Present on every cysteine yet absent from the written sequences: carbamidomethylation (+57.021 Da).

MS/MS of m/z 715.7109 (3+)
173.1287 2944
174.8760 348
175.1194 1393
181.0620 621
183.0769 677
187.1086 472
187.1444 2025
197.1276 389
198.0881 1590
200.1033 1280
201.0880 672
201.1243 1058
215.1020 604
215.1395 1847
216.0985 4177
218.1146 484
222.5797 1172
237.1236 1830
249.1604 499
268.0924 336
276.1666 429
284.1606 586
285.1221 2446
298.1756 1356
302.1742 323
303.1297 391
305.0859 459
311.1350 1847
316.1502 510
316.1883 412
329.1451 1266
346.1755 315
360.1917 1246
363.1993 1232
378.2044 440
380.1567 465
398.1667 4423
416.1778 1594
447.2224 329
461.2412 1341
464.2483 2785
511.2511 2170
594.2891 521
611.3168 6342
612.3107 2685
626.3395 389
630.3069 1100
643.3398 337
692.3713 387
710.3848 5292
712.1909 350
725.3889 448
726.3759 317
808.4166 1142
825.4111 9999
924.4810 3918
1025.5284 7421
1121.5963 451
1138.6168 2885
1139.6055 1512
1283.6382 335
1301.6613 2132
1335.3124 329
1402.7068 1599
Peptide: [Acetyl]-ASQSITLTYLTVDVFTSTR
Confidence: 0.99
Lower-ranked matches: -
Modifications: acetylation on the N-terminus | Molecular formula: C95H153N23O33 | Monoisotopic mass: 2144.1001 Da | Precursor error: +5.0 ppm | Explained intensity: 84% | Bonds covered: 15 of 18 | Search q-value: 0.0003 | Precursor neutral mass: 2144.111 Da
Assigned peaks: 173.1287 int SI-CO, 175.1194 y1, 183.0769 b2-H2O, 187.1086 int VD-CO, 187.1444 int IT-CO, 197.1276 int IT-H2O, 198.0881 int SQ-H2O, 201.0880 b2, 201.1243 int SI, 215.1020 int VD, 215.1395 int IT, 216.0985 int SQ, 276.1666 y2, 284.1606 int SIT-H2O, 285.1221 int SQS-H2O, 298.1756 int TLT-H2O, 302.1742 int SIT, 303.1297 int SQS, 311.1350 b3-H2O, 316.1502 int TVD, 316.1883 int TLT, 329.1451 b3, 346.1755 y3-NH3, 360.1917 int LTY-H2O, 363.1993 y3, 378.2044 int LTY, 398.1667 b4-H2O, 416.1778 b4, 447.2224 y4-NH3, 461.2412 int VDVF, 464.2483 y4, 511.2511 b5-H2O, 594.2891 y5-NH3, 611.3168 y5, 630.3069 b6, 692.3713 y6-H2O, 710.3848 y6, 725.3889 b7-H2O, 726.3759 b7-NH3, 825.4111 y7, 924.4810 y8, 1025.5284 y9, 1121.5963 y10-NH3, 1138.6168 y10, 1301.6613 y11

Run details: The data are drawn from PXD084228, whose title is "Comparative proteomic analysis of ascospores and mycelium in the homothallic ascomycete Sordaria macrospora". The sample originates from Sordaria macrospora. Conditions of this sample: genotype: wild type; medium: SWG medium. Digest: trypsin. Fragmentation: HCD; instrument: Q Exactive HF.